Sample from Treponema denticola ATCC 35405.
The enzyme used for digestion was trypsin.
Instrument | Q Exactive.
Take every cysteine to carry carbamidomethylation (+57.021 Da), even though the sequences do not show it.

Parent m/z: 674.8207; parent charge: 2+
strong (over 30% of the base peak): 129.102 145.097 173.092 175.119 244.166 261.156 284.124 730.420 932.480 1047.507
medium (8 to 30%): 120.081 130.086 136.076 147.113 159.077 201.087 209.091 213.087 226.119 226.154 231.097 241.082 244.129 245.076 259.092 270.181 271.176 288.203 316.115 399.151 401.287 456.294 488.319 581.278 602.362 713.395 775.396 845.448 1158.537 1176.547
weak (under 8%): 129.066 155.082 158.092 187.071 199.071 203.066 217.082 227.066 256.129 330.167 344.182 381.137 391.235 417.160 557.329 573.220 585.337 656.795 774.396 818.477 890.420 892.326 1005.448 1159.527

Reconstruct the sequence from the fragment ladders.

Given a precursor m/z of 674.8207 and a charge of 2+, the neutral mass equals 1347.627 Da.

Reading from the C-terminal end, the y series starts at water plus a proton (19.018):
y1 175.119: +156.101 = R
y2 288.203: +113.084 = L/I
y3 401.287: +113.084 = L/I
y4 488.319: +87.032 = S
y5 602.362: +114.043 = N
y6 730.420: +128.058 = Q
y7 845.448: +115.028 = D
y8 932.480: +87.032 = S
y9 1047.507: +115.027 = D
y10 1176.547: +129.040 = E
From the final y ion to the full peptide (MH+): 172.09 = maybe A + T; order not shown

b-ion series, N-terminus onward, starting at 1.007 (a proton):
b2 173.092: +172.085 = maybe A + T; order not shown
b4 417.160: +244.068 = maybe D + E; order not shown

Putting the steps together: (172.085 Da)EDSDQNSLLR. This is not a full sequence. Read L as L or I.

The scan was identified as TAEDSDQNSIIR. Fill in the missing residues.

TA accounts for the 172.085 gap (calc. 172.085).
Its calculated mass is 1347.627 Da, and the precursor gives 1347.627.

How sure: 0.99
Fragment annotation:
m/z 175.119: y1
m/z 288.203: y2
m/z 401.287: y3
m/z 488.319: y4
m/z 602.362: y5
m/z 730.420: y6
m/z 845.448: y7
m/z 932.480: y8
m/z 1047.507: y9
m/z 1176.547: y10
m/z 173.092: b2
m/z 417.160: b4
m/z 158.092: y1-NH3
m/z 271.176: y2-NH3
m/z 585.337: y5-NH3
m/z 713.395: y6-NH3
m/z 1158.537: y10-H2O
m/z 1159.527: y10-NH3
m/z 155.082: b2-H2O
m/z 284.124: b3-H2O
m/z 399.151: b4-H2O
m/z 145.097: a2
m/z 201.087: AE internal
m/z 203.066: DS internal
m/z 217.082: ED-CO internal
m/z 227.066: ED-H2O internal
m/z 245.076: ED internal
m/z 316.115: AED internal